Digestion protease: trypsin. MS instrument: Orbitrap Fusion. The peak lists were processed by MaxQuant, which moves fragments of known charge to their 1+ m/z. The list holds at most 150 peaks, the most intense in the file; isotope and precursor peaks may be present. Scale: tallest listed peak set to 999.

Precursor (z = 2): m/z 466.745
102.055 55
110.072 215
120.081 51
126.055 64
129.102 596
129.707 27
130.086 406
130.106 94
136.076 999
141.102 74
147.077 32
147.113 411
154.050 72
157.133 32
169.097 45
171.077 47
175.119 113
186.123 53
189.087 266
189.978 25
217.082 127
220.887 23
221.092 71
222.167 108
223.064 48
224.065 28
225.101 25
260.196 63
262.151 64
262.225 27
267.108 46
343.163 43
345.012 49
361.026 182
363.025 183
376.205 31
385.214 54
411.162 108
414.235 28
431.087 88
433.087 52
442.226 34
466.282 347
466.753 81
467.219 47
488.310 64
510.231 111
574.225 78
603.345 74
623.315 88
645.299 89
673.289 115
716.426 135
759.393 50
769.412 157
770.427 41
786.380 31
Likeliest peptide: YGSHEVLK, 99%
Modifications: none; Theoretical neutral mass: 931.4763 Da; Backbone bonds with an ion: 6 of 7; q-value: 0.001; Observed mass: 931.475 Da; Residues the ladder does not order: S3-H4
Peak identities: 147.113 [y1], 260.196 [y2], 488.310 [y4], 769.412 [y7], 385.214 [y7++], 221.092 [b2], 574.225 [b5], 673.289 [b6], 786.380 [b7], 129.102 [y1-H2O], 130.086 [y1-NH3], 376.205 [y7-H2O++], 645.299 [a6], 267.108 [internal HE], 411.162 [internal GSHE], 102.055 [imm(E)], 110.072 [imm(H)], 136.076 [imm(Y)], 130.106 [y1-H2O 13C]